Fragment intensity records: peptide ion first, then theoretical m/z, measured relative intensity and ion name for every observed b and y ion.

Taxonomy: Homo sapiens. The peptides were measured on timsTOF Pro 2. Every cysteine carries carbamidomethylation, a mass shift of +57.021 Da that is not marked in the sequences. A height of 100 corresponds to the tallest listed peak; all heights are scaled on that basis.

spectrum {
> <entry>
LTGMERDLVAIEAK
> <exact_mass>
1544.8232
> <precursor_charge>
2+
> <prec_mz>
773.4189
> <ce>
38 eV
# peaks
{460.277, 72%} (y4)
{531.314, 100%} (y5)
{630.382, 76%} (y6)
{916.456, 53%} (b8)
{1015.524, 50%} (b9)
{1086.561, 72%} (b10)
{1199.645, 49%} (b11)
{1328.688, 51%} (b12)
{1399.725, 22%} (b13)
}

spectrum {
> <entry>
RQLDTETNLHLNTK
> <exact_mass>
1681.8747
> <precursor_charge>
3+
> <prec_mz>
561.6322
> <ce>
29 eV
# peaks
{362.203, 49%} (y3)
{363.219, 41%} (y6²⁺)
{398.251, 30%} (b3)
{420.240, 40%} (y7²⁺)
{470.764, 100%} (y8²⁺)
{475.287, 98%} (y4)
{479.733, 36%} (b8²⁺)
{513.278, 57%} (b4)
{535.285, 38%} (y9²⁺)
{585.809, 60%} (y10²⁺)
{604.805, 68%} (b10²⁺)
{612.346, 61%} (y5)
{614.326, 40%} (b5)
{643.323, 53%} (y11²⁺)
{661.347, 67%} (b11²⁺)
{699.865, 35%} (y12²⁺)
{718.368, 70%} (b12²⁺)
{725.430, 43%} (y6)
{743.368, 70%} (b6)
{763.894, 30%} (y13²⁺)
{768.892, 46%} (b13²⁺)
{839.473, 57%} (y7)
{844.416, 26%} (b7)
{940.521, 75%} (y8)
{958.459, 37%} (b8)
{1069.564, 16%} (y9)
{1071.543, 34%} (b9)
}

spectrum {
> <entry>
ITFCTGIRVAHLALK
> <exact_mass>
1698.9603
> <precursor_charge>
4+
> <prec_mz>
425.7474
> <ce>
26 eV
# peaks
{331.234, 77%} (y3)
{444.318, 40%} (y4)
{589.872, 72%} (y11²⁺)
{652.414, 32%} (y6)
{669.887, 54%} (y12²⁺)
{743.422, 100%} (y13²⁺)
{793.391, 63%} (b7)
}

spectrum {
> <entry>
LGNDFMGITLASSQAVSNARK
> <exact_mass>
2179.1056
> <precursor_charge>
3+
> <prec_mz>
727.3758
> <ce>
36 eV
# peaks
{285.156, 16%} (b3)
{373.219, 27%} (y7²⁺)
{374.251, 26%} (y3)
{400.183, 59%} (b4)
{480.765, 33%} (y9²⁺)
{488.294, 24%} (y4)
{524.281, 21%} (y10²⁺)
{547.251, 27%} (b5)
{559.799, 25%} (y11²⁺)
{575.326, 100%} (y5)
{616.341, 59%} (y12²⁺)
{666.865, 50%} (y13²⁺)
{674.394, 34%} (y6)
{678.292, 20%} (b6)
{723.407, 28%} (y14²⁺)
{735.313, 18%} (b7)
{745.432, 41%} (y7)
{751.918, 94%} (y15²⁺)
{817.438, 70%} (y16²⁺)
{848.397, 33%} (b8)
{873.490, 41%} (y8)
{890.972, 81%} (y17²⁺)
{948.486, 41%} (y18²⁺)
{949.445, 12%} (b9)
{960.522, 25%} (y9)
{1005.507, 43%} (y19²⁺)
{1017.507, 2%} (b20²⁺)
{1034.018, 62%} (y20²⁺)
{1047.554, 9%} (y10)
{1062.529, 20%} (b10)
{1118.591, 16%} (y11)
{1133.566, 15%} (b11)
{1220.598, 14%} (b12)
{1231.675, 24%} (y12)
{1332.723, 6%} (y13)
{1502.828, 15%} (y15)
{1506.726, 10%} (b15)
}

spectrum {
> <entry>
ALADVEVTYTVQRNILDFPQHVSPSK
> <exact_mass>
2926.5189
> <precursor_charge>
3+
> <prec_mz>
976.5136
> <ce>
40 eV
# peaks
{331.198, 59%} (y3)
{371.193, 78%} (b4)
{418.230, 32%} (y4)
{470.261, 47%} (b5)
{513.772, 69%} (y9²⁺)
{599.304, 31%} (b6)
{627.828, 86%} (y11²⁺)
{698.372, 22%} (b7)
{723.883, 62%} (b13²⁺)
{780.904, 44%} (b14²⁺)
{782.416, 29%} (y7)
{799.420, 49%} (b8)
{819.442, 47%} (y14²⁺)
{837.446, 28%} (b15²⁺)
{879.468, 17%} (y8)
{883.471, 52%} (y15²⁺)
{893.989, 46%} (b16²⁺)
{933.005, 53%} (y16²⁺)
{962.483, 50%} (b9)
{983.529, 45%} (y17²⁺)
{1025.036, 51%} (b18²⁺)
{1026.537, 42%} (y9)
{1065.061, 100%} (y18²⁺)
{1115.584, 83%} (y19²⁺)
{1141.564, 31%} (y10)
{1165.119, 37%} (y20²⁺)
{1206.121, 35%} (b21²⁺)
{1229.640, 49%} (y21²⁺)
{1254.648, 27%} (y11)
{1255.656, 27%} (b22²⁺)
{1279.174, 52%} (y22²⁺)
{1299.172, 38%} (b23²⁺)
{1336.688, 28%} (y23²⁺)
{1367.732, 15%} (y12)
{1372.206, 48%} (y24²⁺)
{1446.759, 6%} (b13)
{1560.802, 28%} (b14)
}

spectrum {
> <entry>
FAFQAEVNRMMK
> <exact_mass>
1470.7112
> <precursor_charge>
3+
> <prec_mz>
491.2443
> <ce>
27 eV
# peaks
{278.153, 21%} (y2)
{340.173, 23%} (y5²⁺)
{366.181, 25%} (b3)
{389.707, 22%} (y6²⁺)
{409.194, 19%} (y3)
{489.747, 100%} (y8²⁺)
{494.240, 14%} (b4)
{553.776, 45%} (y9²⁺)
{565.295, 23%} (y4)
{627.310, 93%} (y10²⁺)
{662.829, 68%} (y11²⁺)
{663.310, 19%} (b11²⁺)
{679.338, 52%} (y5)
{778.406, 24%} (y6)
{907.431, 20%} (b8)
{907.449, 33%} (y7)
{978.486, 76%} (y8)
{1063.532, 22%} (b9)
{1106.545, 16%} (y9)
}

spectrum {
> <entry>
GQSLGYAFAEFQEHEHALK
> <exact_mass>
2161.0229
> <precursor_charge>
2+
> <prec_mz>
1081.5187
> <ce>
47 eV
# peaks
{386.203, 52%} (b4)
{606.288, 71%} (b6)
{677.325, 31%} (b7)
{863.437, 75%} (y7)
{895.431, 53%} (b9)
{991.496, 89%} (y8)
{1024.473, 100%} (b10)
{1338.644, 13%} (y11)
{1485.712, 41%} (y12)
{1556.749, 33%} (y13)
{1565.702, 67%} (b14)
}

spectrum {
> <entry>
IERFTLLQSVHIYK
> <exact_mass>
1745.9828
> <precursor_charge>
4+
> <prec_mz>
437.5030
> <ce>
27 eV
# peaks
{280.663, 100%} (y4²⁺)
{310.176, 35%} (y2)
{560.319, 47%} (y4)
{647.351, 29%} (b5)
{659.388, 51%} (y5)
{746.420, 18%} (y6)
{760.435, 32%} (b6)
{874.478, 42%} (y7)
{987.562, 26%} (y8)
}

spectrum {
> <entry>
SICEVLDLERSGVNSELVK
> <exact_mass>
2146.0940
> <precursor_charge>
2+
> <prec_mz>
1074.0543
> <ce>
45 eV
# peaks
{359.265, 73%} (y3)
{490.197, 62%} (b4)
{575.340, 62%} (y5)
{589.265, 29%} (b5)
{817.376, 30%} (b7)
{845.473, 46%} (y8)
{932.505, 100%} (y9)
{1088.606, 65%} (y10)
{1215.604, 91%} (b10)
}

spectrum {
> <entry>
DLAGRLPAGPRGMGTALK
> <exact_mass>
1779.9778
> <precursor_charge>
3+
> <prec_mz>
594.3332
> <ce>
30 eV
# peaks
{260.197, 54%} (y2)
{300.155, 53%} (b3)
{513.278, 25%} (b5)
{581.328, 52%} (b12²⁺)
{626.362, 47%} (b6)
{634.861, 57%} (y13²⁺)
{675.359, 58%} (b14²⁺)
{712.911, 48%} (y14²⁺)
{725.883, 34%} (b15²⁺)
{741.422, 46%} (y15²⁺)
{761.401, 88%} (b16²⁺)
{776.941, 31%} (y16²⁺)
{794.452, 32%} (b8)
{817.943, 100%} (b17²⁺)
{851.473, 26%} (b9)
{987.540, 24%} (y10)
}

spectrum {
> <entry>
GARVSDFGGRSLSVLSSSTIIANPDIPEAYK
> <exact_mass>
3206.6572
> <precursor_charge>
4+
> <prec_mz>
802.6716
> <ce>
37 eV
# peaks
{310.176, 22%} (y2)
{381.213, 20%} (y3)
{466.740, 52%} (y8²⁺)
{502.257, 23%} (b10²⁺)
{510.256, 25%} (y4)
{523.761, 29%} (y9²⁺)
{586.294, 9%} (b6)
{602.315, 77%} (b12²⁺)
{607.309, 50%} (y5)
{615.822, 12%} (y11²⁺)
{645.831, 25%} (b13²⁺)
{672.364, 20%} (y12²⁺)
{695.365, 62%} (b14²⁺)
{720.393, 15%} (y6)
{733.363, 15%} (b7)
{751.907, 27%} (b15²⁺)
{766.404, 27%} (y14²⁺)
{795.423, 24%} (b16²⁺)
{835.420, 23%} (y7)
{838.939, 22%} (b17²⁺)
{853.436, 31%} (y16²⁺)
{882.455, 16%} (b18²⁺)
{932.472, 74%} (y8)
{932.979, 100%} (b19²⁺)
{989.521, 56%} (b20²⁺)
{1046.063, 38%} (b21²⁺)
{1046.515, 41%} (y9)
{1081.582, 18%} (b22²⁺)
{1117.552, 32%} (y10)
{1138.603, 33%} (b23²⁺)
{1230.636, 26%} (y11)
{1244.643, 22%} (b25²⁺)
{1301.185, 15%} (b26²⁺)
{1343.721, 11%} (y12)
}

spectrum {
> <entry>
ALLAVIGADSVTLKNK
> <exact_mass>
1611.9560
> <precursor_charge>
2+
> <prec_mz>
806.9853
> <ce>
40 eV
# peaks
{298.213, 50%} (b3)
{369.250, 100%} (b4)
{389.251, 64%} (y3)
{468.318, 92%} (b5)
{502.335, 51%} (y4)
{581.402, 37%} (b6)
{603.382, 55%} (y5)
{638.424, 68%} (b7)
{709.461, 45%} (b8)
{789.483, 96%} (y7)
{824.488, 25%} (b9)
{904.510, 46%} (y8)
{911.520, 50%} (b10)
{975.547, 35%} (y9)
{1032.568, 68%} (y10)
{1111.636, 20%} (b12)
{1145.652, 92%} (y11)
{1244.721, 46%} (y12)
{1315.758, 30%} (y13)
{1466.858, 33%} (b15)
}

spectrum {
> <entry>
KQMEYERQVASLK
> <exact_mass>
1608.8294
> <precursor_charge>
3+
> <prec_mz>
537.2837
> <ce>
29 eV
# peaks
{260.197, 19%} (y2)
{347.229, 18%} (y3)
{418.266, 27%} (y4)
{465.772, 28%} (y8²⁺)
{483.229, 33%} (b7²⁺)
{517.334, 23%} (y5)
{547.258, 45%} (b8²⁺)
{547.304, 42%} (y9²⁺)
{596.793, 48%} (b9²⁺)
{611.825, 32%} (y10²⁺)
{632.311, 31%} (b10²⁺)
{645.393, 19%} (y6)
{675.827, 39%} (b11²⁺)
{677.345, 63%} (y11²⁺)
{680.307, 22%} (b5)
{732.369, 41%} (b12²⁺)
{741.375, 100%} (y12²⁺)
{801.494, 11%} (y7)
{809.350, 14%} (b6)
{930.537, 15%} (y8)
{965.451, 21%} (b7)
{1192.578, 16%} (b9)
}

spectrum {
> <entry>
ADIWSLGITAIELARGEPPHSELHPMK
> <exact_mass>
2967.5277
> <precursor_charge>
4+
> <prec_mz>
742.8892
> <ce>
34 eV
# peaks
{300.155, 50%} (b3)
{375.206, 30%} (y3)
{421.215, 70%} (y7²⁺)
{486.235, 55%} (b4)
{573.267, 27%} (b5)
{586.798, 67%} (y10²⁺)
{625.349, 45%} (y5)
{743.372, 31%} (b7)
{754.392, 36%} (y6)
{793.399, 82%} (y14²⁺)
{841.424, 55%} (y7)
{914.462, 30%} (y16²⁺)
{957.504, 33%} (b9)
{971.004, 62%} (y17²⁺)
{978.483, 51%} (y8)
{1006.523, 37%} (y18²⁺)
{1028.541, 19%} (b10)
{1057.047, 100%} (y19²⁺)
{1113.589, 43%} (y20²⁺)
{1142.099, 62%} (y21²⁺)
{1172.588, 31%} (y10)
{1172.600, 41%} (b22²⁺)
{1301.631, 35%} (y11)
}